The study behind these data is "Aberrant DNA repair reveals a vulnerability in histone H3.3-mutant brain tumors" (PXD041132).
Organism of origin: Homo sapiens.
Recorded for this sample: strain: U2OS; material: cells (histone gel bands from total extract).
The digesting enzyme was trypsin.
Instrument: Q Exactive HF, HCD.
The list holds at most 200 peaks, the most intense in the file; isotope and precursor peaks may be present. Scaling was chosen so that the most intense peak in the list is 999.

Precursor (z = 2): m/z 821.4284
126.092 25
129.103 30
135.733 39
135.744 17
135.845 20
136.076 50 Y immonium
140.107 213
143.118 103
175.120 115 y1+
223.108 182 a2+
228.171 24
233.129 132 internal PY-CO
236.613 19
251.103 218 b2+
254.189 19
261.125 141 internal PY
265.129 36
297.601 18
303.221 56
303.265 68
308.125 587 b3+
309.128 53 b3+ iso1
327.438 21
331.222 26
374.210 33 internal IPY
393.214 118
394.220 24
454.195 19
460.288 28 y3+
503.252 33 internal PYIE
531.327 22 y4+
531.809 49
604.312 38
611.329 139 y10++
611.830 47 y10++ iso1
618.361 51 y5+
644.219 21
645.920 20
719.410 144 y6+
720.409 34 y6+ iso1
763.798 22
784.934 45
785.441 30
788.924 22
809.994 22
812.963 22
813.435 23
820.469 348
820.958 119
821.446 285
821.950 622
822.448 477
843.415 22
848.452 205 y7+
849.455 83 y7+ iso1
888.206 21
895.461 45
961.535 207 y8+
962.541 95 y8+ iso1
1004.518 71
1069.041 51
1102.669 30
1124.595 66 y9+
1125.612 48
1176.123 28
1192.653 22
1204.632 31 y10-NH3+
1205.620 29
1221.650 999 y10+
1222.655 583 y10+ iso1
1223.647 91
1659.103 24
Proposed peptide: SYGIPYIETSAK(prop)TR, probability 0.90
Chemical formula: C74H116N18O24; Calculated mass: 1640.8410 Da; Mass error: +0.8 ppm; Matched intensity: 55%; Backbone bonds with an ion: 11 of 13; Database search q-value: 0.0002; Protein: GTPase HRas (HRAS, P01112); Position in protein: 136-149; Protein's organism: Homo sapiens; Observed mass: 1640.842 Da; Order not fixed by the main ion series: S1-Y2, K12-T13